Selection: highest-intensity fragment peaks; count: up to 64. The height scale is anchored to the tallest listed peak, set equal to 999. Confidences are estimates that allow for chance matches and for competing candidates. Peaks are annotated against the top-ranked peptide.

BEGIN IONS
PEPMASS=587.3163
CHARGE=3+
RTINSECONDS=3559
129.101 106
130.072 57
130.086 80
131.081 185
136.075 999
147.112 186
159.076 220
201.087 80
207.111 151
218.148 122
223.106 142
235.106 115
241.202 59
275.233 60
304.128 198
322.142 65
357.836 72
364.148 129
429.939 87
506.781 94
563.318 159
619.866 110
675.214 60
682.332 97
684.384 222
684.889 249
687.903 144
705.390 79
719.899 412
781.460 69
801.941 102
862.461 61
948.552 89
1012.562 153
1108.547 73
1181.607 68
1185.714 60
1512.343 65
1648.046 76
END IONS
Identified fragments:
y1 +K: 147.112
y2 +A: 218.148
y6: 705.390
y9 +GHL: 1012.562
y9^2+: 506.781
y10^2+ +I: 563.318
y11^2+ +L: 619.866
y12^2+ +E: 684.384
y13^2+ +A: 719.899
b2 +AS: 159.076
b3 +Y: 322.142
y1-H2O: 129.101
y1-NH3: 130.086
y9-CH4SO: 948.552
y13-CH4SO^2+: 687.903
b3-H2O: 304.128
a2: 131.081
internal AE: 201.087
internal YA-CO: 207.111
internal YA: 235.106
internal YAE: 364.148
Y immonium: 136.075
y12^2+ iso1: 684.889
Assignment: ASYAELIGHLQM(ox)VLAK, probability 99%
Modifications: oxidation on M12
Explained intensity: 78%
Protein match: Zygote defective protein 9 (zyg-9, G5EEM5)
Location: 53-68
Neutral mass: 1758.927 Da
Stretches of unproven order: A1-S2, G8-L10, Q11-L14

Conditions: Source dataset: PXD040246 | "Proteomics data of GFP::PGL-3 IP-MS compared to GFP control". The sample was sourced from Caenorhabditis elegans. Recorded for this sample: material: embryos; treatment: heat stress (26 °C); extract: GFP-Trap immunoprecipitation. The proteins underwent trypsin digestion. The measurements used Orbitrap Exploris 480 as the mass spectrometer and HCD for fragmentation.